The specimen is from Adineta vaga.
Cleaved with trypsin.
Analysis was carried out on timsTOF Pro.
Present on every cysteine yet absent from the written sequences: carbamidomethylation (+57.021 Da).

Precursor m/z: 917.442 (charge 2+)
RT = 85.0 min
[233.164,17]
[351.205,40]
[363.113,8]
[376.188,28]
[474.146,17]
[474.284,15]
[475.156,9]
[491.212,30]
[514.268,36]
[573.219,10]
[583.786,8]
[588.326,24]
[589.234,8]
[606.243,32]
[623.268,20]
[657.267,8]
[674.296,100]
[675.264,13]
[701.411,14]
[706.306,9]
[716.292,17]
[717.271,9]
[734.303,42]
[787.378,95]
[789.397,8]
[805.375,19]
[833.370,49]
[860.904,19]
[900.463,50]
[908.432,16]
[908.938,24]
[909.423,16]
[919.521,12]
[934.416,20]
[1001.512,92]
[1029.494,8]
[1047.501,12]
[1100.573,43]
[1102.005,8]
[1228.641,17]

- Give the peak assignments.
  a2 233.164; y3 351.205; b3 376.188; internal-DDDQ 474.146; b4 491.212; y4 514.268; b5 606.243; y5-NH3 657.267; y5 674.296; a6 706.306; b6-H2O 716.292; b6-NH3 717.271; b6 734.303; y6 787.378; a7 805.375; b7 833.370; y14++ 860.904; y7 900.463; parent-H2O++ 908.432; parent-NH3++ 908.938; b8 934.416; y8 1001.512; b9-H2O 1029.494; b9 1047.501; y9 1100.573; y10 1228.641

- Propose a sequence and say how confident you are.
  1. LFDDDQVTLLCYGFK 0.99

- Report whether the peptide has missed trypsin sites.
  No site was missed.

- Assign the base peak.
  The peak at m/z 674.296 is y5: the last 5 residues (CYGFK), charge 1+.

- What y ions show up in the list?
  y3, y4, y5, y6, y7, y8, y9, y10 and y14.

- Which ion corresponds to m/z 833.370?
  m/z 833.370: b7, the first 7 residues (LFDDDQV), charge 1+.